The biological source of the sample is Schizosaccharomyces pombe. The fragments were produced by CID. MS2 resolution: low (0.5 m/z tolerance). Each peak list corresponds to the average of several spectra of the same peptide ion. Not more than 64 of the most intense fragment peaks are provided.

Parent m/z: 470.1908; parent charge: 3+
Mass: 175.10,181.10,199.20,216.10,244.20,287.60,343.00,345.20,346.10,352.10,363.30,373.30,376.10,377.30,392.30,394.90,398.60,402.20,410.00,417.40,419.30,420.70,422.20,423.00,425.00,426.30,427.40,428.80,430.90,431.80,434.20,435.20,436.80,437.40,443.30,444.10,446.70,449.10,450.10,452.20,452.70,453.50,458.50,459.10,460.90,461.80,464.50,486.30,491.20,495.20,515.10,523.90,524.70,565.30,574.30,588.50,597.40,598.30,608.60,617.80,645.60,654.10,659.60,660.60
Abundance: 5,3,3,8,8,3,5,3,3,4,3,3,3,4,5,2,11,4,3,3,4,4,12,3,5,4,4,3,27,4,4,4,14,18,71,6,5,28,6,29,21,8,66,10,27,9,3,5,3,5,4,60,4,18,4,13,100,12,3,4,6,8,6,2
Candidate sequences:
- TNM(+15.99)GEGTQHM(+15.99)DR (99%)
Modified residues: oxidation on M3 and oxidation on M10 | Cleavages seen: 7 of 11 | Order not shown by the fragments: G4-E5, G6-Q8, M10-D11
Fragment annotation:
  175.10 y1
  437.40 y3
  574.30 y4
  430.90 y7^2+
  523.90 y9^2+
  597.40 y10^2+
  398.60 y10^3+
  654.10 y11^2+
  436.80 y11^3+
  216.10 b2